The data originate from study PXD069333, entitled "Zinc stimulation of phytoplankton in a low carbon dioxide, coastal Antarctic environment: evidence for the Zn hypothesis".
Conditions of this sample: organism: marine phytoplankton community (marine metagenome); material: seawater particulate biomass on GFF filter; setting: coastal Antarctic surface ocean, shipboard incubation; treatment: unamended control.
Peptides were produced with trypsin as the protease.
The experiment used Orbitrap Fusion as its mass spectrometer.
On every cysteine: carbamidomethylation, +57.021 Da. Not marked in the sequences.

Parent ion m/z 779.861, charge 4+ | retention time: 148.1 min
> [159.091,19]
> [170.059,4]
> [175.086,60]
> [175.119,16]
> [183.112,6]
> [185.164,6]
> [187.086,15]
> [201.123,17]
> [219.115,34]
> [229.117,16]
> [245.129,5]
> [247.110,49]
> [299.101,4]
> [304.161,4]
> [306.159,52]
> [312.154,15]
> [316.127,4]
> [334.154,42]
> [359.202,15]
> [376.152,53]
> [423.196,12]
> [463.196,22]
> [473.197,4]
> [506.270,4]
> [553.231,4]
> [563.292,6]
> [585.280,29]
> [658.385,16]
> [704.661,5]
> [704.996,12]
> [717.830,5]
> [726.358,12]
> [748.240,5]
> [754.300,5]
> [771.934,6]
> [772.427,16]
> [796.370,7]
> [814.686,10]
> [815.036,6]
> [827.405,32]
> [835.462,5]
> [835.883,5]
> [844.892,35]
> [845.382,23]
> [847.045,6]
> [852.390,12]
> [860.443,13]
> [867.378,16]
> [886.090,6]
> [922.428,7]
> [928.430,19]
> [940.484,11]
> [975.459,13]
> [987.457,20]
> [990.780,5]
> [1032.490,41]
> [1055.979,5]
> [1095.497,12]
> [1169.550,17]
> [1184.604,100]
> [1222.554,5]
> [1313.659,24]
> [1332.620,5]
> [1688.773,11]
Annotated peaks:
175.119  y1
304.161  y2
658.385  y5
860.443  y7
975.459  y8
1032.490  y9
1169.550  y10
585.280  y10^2
1332.620  y11
796.370  y14^2
1688.773  y15
844.892  y15^2
987.457  y18^2
1055.979  y19^2
814.686  y22^3
852.390  y23^3
928.430  y25^3
334.154  b2
463.196  b3
835.883  y15-H2O^2
306.159  a2
423.196  int. HGID
159.091  Imm-W
Candidate: FWEVISDEHGIDPTGTYHGDSDLQLER
Assignment confidence: high, 99%
Mods: none | Monoisotopic mass: 3115.4159 Da | Observed mass: 3115.415 Da